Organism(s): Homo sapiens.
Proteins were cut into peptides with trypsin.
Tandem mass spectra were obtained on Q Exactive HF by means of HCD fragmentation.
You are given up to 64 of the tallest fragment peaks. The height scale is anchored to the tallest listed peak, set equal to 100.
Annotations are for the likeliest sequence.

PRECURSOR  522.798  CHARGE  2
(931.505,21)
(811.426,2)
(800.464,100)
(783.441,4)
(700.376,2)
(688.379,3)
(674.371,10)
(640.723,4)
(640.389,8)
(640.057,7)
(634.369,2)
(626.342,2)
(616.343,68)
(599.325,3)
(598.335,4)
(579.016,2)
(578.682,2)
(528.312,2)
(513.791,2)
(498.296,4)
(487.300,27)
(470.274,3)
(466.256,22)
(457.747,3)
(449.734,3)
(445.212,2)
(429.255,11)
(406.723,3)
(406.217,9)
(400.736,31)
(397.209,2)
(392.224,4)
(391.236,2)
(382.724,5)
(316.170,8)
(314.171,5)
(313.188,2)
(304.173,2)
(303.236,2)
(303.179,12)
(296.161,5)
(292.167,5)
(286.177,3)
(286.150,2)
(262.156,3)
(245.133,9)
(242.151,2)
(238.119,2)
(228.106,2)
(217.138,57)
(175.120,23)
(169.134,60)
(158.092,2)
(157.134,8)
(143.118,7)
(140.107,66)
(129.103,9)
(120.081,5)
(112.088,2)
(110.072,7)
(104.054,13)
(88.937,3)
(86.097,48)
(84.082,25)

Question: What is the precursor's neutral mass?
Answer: 1043.581 Da, calculated as (m/z − 1.00728) × 2.

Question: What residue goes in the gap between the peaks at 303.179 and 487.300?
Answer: The spacing comes out at 184.121. That corresponds to lysine (K) with propionylation, residue mass 184.121.

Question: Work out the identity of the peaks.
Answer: {"y1 +R": 175.12, "y2 +Q": 303.18, "y3 +K[Propionyl]": 487.30, "y4 +E": 616.34, "y5 +K[Propionyl]": 800.46, "y5++": 400.74, "y6 +M": 931.51, "y6++": 466.26, "b2 +LM": 245.13, "b3 +K[Propionyl]": 429.26, "y1-NH3": 158.09, "y2-NH3": 286.15, "y3-NH3": 470.27, "y4-H2O": 598.34, "y5-NH3": 783.44, "y5-NH3++": 392.22, "y6-NH3++": 457.75, "a2": 217.14, "prec-H2O++": 513.79, "int. K[Propionyl]E-CO": 286.18, "int. K[Propionyl]E-H2O": 296.16, "int. K[Propionyl]Q": 313.19, "int. K[Propionyl]E": 314.17, "int. MK[Propionyl]": 316.17, "int. MK[Propionyl]E": 445.21, "int. K[Propionyl]EK[Propionyl]": 498.30, "immonium L/I": 86.10, "immonium M": 104.05, "immonium R-NH3": 112.09}

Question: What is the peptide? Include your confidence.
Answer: {"LMK[Propionyl]EK[Propionyl]QR": 0.90}